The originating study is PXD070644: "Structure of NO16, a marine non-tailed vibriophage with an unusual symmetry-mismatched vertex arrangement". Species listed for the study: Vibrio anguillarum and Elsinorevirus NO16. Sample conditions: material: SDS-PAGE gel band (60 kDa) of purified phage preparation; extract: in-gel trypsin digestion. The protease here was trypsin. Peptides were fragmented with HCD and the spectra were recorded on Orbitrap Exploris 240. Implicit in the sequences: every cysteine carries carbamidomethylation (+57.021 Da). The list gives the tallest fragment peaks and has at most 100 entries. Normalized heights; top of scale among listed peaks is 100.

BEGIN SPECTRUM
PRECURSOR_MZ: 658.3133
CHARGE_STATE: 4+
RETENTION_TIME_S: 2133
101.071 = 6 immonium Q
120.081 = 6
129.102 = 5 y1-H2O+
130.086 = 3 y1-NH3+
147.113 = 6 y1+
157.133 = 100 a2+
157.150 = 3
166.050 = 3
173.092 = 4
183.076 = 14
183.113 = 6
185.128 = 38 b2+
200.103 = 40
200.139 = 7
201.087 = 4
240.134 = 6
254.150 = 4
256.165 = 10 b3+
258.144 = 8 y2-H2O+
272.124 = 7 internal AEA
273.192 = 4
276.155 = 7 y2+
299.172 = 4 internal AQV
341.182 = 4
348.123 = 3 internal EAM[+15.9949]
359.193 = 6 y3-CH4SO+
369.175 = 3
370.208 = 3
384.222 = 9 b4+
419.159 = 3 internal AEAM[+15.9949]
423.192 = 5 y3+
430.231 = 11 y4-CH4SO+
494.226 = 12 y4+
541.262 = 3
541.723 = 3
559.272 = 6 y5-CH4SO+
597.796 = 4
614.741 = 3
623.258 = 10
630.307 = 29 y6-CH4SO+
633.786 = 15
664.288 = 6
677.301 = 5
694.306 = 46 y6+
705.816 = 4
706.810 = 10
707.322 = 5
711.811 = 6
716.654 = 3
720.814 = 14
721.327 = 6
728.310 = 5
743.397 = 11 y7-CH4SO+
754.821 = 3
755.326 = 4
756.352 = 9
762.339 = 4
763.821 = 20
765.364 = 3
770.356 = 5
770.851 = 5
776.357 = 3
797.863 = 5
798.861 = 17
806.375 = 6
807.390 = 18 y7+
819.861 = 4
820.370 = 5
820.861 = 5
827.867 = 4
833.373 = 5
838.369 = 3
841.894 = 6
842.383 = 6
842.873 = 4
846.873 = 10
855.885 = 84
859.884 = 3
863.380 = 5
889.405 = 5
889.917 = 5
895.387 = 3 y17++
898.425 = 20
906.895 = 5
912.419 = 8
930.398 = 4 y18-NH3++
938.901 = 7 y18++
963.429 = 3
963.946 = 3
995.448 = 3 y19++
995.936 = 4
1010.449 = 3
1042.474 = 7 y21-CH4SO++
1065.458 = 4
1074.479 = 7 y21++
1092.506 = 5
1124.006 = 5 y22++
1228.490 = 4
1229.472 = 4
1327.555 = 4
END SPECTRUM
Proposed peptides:
  AIAQVGTISANSDSSVGNIIAEAM[+15.9949]EK and a potassium ion in place of a proton (+37.956 Da), position not fixed by the fragments: fairly high
Precursor neutral mass: 2629.224 Da